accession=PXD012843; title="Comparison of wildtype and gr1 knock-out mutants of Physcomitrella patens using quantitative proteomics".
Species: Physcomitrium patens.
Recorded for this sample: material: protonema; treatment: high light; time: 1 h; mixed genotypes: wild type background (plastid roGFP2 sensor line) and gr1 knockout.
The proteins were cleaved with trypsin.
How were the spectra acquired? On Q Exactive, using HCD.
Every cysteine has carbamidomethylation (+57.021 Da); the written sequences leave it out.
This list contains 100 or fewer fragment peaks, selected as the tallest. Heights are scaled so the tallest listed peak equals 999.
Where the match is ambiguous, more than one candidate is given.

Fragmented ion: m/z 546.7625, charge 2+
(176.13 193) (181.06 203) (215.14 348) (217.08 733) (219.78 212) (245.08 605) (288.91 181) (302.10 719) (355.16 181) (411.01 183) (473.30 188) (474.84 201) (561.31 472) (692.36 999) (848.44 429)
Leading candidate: DEGVMSLWR (99%)
Error: +3.2 ppm
Explained intensity: 68%
Backbone bonds with an ion: 4 of 8
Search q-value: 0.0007
Neutral mass: 1091.510 Da
Labelled peaks: y4 561.31, y5 692.36, y7 848.44, b2 245.08, b3 302.10, a2 217.08